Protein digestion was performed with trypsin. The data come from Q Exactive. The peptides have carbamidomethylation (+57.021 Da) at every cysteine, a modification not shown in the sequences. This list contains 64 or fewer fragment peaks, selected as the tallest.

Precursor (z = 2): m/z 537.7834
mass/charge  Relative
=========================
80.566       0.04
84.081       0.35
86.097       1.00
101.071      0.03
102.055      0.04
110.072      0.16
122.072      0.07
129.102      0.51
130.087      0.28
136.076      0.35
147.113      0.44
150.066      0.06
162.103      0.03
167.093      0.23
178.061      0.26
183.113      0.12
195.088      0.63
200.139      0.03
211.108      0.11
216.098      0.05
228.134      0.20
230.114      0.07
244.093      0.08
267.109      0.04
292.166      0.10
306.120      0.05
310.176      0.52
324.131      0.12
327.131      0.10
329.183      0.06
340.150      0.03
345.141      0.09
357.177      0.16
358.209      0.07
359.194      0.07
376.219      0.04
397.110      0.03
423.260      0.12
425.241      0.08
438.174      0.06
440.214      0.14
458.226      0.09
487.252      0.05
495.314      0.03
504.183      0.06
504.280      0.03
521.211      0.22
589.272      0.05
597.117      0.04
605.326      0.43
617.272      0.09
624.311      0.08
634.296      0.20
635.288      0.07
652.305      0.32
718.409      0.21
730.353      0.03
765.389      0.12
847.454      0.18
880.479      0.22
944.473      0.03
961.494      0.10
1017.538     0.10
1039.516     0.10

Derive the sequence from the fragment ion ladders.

Neutral mass 1073.552 Da (precursor m/z 537.7834, 2+).

Reading the y ions from the C-terminus, with water plus a proton (19.018) as the start:
y1 147.113: +128.095 = K
y2 310.176: +163.063 = Y
y3 423.260: +113.084 = L/I
y 880.479: +457.219 = residues left unassigned
y 1017.538: +137.059 = H
Beyond the last y ion, up to the whole peptide (MH+): 57.02 = G

b ladder (N-terminus first), start = proton (1.007):
b2 195.088: +194.081 = tentatively G + H, order unknown
b3 324.131: +129.043 = E
b4 438.174: +114.043 = N
b6 652.305: +214.131 = tentatively L/I + T, order unknown
b7 765.389: +113.084 = L/I
Delta mass, final b ion to full peptide (MH+ minus water): 291.16 = tentatively K + Y, order unknown

Reading, N- to C-terminus: GHEN<214.131>LYK (unresolved stretches are given as masses). Read L as L or I.

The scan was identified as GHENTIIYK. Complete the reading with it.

214.131 Da is TI, whose residues add up to 214.132.
The peptide's calculated mass is 1073.551 Da.

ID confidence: 99%
Fragment annotation: 86.097 is imm L/I | 195.088 is b2 | 310.176 is y2 | 129.102 is y1-H2O | 147.113 is y1 | 84.081 is imm K-NH3 | 136.076 is imm Y | 652.305 is b6 | 130.087 is y1-NH3 | 167.093 is a2 | 521.211 is b5-H2O | 880.479 is y7 | 634.296 is b6-H2O | 110.072 is imm H | 765.389 is b7 | 324.131 is b3 | 423.260 is y3 | 292.166 is y2-H2O | 327.131 is internal ENT-H2O | 1017.538 is y8 | 345.141 is internal ENT | 458.226 is internal ENTI | 244.093 is internal EN | 624.311 is a6 | 438.174 is b4 | 329.183 is internal NTI | 306.120 is b3-H2O | 216.098 is internal NT | 376.219 is y6²⁺ | 267.109 is internal HE | 102.055 is imm E
Further peaks fit a co-eluting peptide: LNEITQQTK (2+), giving 228.134 is b2 | 357.177 is b3 | 504.280 is y4 | 605.326 is y5 | 718.409 is y6 | 847.454 is y7 | 961.494 is y8